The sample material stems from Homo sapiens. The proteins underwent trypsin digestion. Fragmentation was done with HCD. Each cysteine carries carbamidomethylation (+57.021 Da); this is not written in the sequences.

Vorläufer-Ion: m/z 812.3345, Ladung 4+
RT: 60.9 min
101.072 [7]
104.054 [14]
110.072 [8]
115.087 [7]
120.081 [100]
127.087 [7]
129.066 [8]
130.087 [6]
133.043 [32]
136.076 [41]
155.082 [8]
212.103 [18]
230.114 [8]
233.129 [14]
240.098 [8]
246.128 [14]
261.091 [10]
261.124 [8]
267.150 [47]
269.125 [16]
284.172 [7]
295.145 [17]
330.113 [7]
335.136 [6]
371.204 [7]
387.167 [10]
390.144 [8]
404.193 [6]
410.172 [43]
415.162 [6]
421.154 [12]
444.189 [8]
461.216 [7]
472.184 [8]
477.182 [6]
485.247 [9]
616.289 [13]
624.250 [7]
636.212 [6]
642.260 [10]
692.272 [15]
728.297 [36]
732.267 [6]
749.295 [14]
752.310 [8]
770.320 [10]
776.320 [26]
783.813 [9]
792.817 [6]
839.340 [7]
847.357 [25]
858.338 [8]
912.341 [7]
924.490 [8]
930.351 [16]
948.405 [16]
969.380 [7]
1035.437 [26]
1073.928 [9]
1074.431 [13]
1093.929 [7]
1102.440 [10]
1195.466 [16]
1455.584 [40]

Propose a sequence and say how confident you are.
FFDMTQCIGPNGYMEPYCSTACMNSHK
Confidence: 0.99
Close rivals: -

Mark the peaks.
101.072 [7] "Imm-Q"
104.054 [14] "Imm-M"
110.072 [8] "Imm-H"
115.087 [7] "none"
120.081 [100] "Imm-F"
127.087 [7] "internal GP-CO"
129.066 [8] "none"
130.087 [6] "y1-NH3"
133.043 [32] "Imm-C(cam)"
136.076 [41] "Imm-Y"
155.082 [8] "internal GP"
212.103 [18] "internal PN"
230.114 [8] "internal TQ"
233.129 [14] "internal PY-CO"
240.098 [8] "none"
246.128 [14] "none"
261.091 [10] "internal ME"
261.124 [8] "internal PY"
267.150 [47] "a2"
269.125 [16] "internal GPN"
284.172 [7] "y2"
295.145 [17] "b2"
330.113 [7] "none"
335.136 [6] "internal NGY"
371.204 [7] "y3"
387.167 [10] "none"
390.144 [8] "internal TQC"
404.193 [6] "none"
410.172 [43] "b3"
415.162 [6] "none"
421.154 [12] "internal PYC"
444.189 [8] "none"
461.216 [7] "none"
472.184 [8] "none"
477.182 [6] "none"
485.247 [9] "y4"
616.289 [13] "y5"
624.250 [7] "b5-H2O"
636.212 [6] "none"
642.260 [10] "b5"
692.272 [15] "internal PNGYME"
728.297 [36] "y12 2+"
732.267 [6] "none"
749.295 [14] "none"
752.310 [8] "b6-H2O"
770.320 [10] "b6"
776.320 [26] "y6"
783.813 [9] "y13-H2O 2+"
792.817 [6] "y13 2+"
839.340 [7] "none"
847.357 [25] "y7"
858.338 [8] "y14 2+"
912.341 [7] "b7-H2O"
924.490 [8] "none"
930.351 [16] "b7"
948.405 [16] "y8"
969.380 [7] "none"
1035.437 [26] "y9"
1073.928 [9] "y18 2+"
1074.431 [13] "y18 2+ M+1"
1093.929 [7] "y19-NH3 2+"
1102.440 [10] "y19 2+"
1195.466 [16] "y10"
1455.584 [40] "y12"

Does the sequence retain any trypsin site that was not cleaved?
Count: 0.